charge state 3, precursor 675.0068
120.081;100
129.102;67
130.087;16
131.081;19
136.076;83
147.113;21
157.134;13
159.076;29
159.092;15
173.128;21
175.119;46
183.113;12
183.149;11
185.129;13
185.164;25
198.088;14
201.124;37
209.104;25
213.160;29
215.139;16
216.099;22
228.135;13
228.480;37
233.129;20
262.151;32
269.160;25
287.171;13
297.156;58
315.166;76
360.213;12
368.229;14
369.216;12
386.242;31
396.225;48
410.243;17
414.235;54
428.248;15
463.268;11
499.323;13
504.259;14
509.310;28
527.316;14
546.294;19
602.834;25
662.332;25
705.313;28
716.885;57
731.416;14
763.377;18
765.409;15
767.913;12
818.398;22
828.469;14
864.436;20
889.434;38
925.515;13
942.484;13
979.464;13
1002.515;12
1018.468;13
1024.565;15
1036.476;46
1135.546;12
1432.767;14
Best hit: SALSSELSLVGDTTGDTLEK [90%]
Calculated monoisotopic mass: 2022.0005 Da | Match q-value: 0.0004 | Source protein: CREB-binding protein (CREBBP, Q92793) | Protein's organism: Homo sapiens | Observed mass: 2021.999 Da
Identified fragments:
147.113 y1
662.332 y6
763.377 y7
864.436 y8
979.464 y9
1036.476 y10
1135.546 y11
159.076 b2
129.102 y1-H2O
130.087 y1-NH3
1018.468 y10-H2O
131.081 a2

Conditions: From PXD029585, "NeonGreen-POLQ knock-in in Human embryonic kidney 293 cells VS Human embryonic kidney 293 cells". Sample origin: Homo sapiens. Pull-down of endogenously NeonGreen-tagged DNA polymerase theta (Polθ) from nuclear extracts of HEK-293T knock-in cells to identify its binding partners, compared with the same beads incubated in extracts of untagged parental HEK cells. The study addresses how Polθ repairs DNA double-strand breaks in mitosis and interacts with homologous recombination proteins; three independent experiments were analysed. The sample: strain: HEK-293T; material: nuclear extract; extract: mNeonGreen-Trap immunoprecipitation. Peptides were generated by digestion with trypsin. Peptides were fragmented with HCD and the spectra were recorded on Orbitrap Exploris 480.